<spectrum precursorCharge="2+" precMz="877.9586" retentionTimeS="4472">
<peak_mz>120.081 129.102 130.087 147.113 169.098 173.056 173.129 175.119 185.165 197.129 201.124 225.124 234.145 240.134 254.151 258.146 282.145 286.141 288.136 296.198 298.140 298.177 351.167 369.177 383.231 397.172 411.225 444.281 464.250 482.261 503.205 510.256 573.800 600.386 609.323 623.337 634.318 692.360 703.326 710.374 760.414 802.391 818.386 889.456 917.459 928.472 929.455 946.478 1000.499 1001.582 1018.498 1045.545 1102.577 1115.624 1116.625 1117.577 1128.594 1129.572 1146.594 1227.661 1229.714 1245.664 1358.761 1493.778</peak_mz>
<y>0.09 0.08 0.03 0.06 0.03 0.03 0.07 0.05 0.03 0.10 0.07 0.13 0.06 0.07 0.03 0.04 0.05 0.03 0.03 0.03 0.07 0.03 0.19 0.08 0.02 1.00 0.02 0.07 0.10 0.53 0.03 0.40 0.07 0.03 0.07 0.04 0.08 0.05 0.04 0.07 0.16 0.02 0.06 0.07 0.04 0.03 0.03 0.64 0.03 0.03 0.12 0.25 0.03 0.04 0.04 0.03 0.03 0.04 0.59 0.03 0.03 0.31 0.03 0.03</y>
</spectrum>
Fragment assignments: 147.113 y1+ +K, 234.145 y2+ +S, 444.281 y4+ +PL, 600.386 y5+ +R, 760.414 y6+ +C[Carbamidomethyl], 889.456 y7+ +E, 946.478 y8+ +G, 1045.545 y9+ +V, 1146.594 y10+ +T, 573.800 y10++, 1245.664 y11+ +V, 623.337 y11++, 225.124 b2+ +[Gln->pyro-Glu]-QI, 282.145 b3+ +G, 397.172 b4+ +D, 510.256 b5+ +I, 609.323 b6+ +V, 710.374 b7+ +T, 129.102 y1-H2O+, 130.087 y1-NH3+, 928.472 y8-H2O+, 929.455 y8-NH3+, 1129.572 y10-NH3+, 1227.661 y11-H2O+, 692.360 b7-H2O+, 197.129 a2+, 254.151 a3+, 369.177 a4+, 482.261 a5+, 173.056 int(GD), 173.129 int(VT-CO), 201.124 int(VT), 240.134 int(TVG-H2O), 258.146 int(TVG), 286.141 int(IGD), 298.177 int(PLS), 503.205 int(GEC[Carbamidomethyl]R)
Sequence: [Gln->pyro-Glu]-QIGDIVTVGEC[Carbamidomethyl]RPLSK
Match probability: 0.99
Elemental formula: C75H127N21O25S; Precursor error: -0.4 ppm; Intensity explained: 80%; Cleavages seen: 13 of 15; Protein: Small ribosomal subunit protein uS17 (RPS11, P62280); Protein positions: 121-136; Species: Homo sapiens; Neutral mass: 1753.903 Da

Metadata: Organism: Homo sapiens. Experimental condition: clinical group: histologically normal; time: fetal; material: liver; extract: basic reversed-phase peptide fractionation; method: basic reversed-phase fractionation, LTQ Orbitrap Elite; fraction: 10. Fragmentation was carried out by HCD.